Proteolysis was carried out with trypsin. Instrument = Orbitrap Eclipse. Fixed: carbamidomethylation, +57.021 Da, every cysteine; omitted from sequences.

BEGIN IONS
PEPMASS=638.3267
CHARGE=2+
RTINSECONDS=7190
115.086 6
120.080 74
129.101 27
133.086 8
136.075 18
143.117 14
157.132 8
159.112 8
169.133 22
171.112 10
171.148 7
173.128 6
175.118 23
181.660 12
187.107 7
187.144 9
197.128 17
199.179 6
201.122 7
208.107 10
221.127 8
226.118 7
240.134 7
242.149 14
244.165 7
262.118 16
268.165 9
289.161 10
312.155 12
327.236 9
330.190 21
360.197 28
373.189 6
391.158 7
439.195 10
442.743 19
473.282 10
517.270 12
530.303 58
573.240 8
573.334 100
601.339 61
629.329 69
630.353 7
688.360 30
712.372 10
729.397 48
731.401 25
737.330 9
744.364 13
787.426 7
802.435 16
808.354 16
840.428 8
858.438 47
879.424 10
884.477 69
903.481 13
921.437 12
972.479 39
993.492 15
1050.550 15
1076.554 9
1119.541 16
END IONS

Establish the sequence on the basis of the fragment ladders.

Precursor at m/z 638.3267 and 2+, hence neutral mass 1274.639 Da.

y-ion ladder, read starting at the C-terminus, from H2O plus a proton (19.018):
y1 175.118: +156.100 = R
y2 289.161: +114.043 = N
y3 360.197: +71.036 = A
y4 473.282: +113.085 = L/I
y5 530.303: +57.021 = G
y6 601.339: +71.036 = A
y7 729.397: +128.058 = Q
y8 858.438: +129.041 = E
y9 972.479: +114.041 = N
y10 1119.541: +147.062 = F
What remains between the final y ion and the whole peptide (MH+)? 156.11 = a mass that would fit R, or G + V

Combined: [156.11]FNEQAGLANR. These steps give only the mass of each gap. Leu and Ile weigh the same, so both are written L.

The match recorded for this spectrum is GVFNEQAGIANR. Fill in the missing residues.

GV accounts for the 156.11 gap (calc. 156.090).
Peptide mass: 1274.637 Da (calculated).

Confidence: very strong, 99%
Fragment ions:
imm(F): 120.08
y6: 601.34
y5: 530.30
y7: 729.40
y8: 858.44
y9: 972.48
y3: 360.20
a2: 129.10
y1: 175.12
FN internal: 262.12
y10: 1119.54
AGI internal: 242.15
GI-CO internal: 143.12
GI internal: 171.11
y7-NH3: 712.37
y2: 289.16
y4: 473.28
y8-H2O: 840.43
FNE internal: 391.16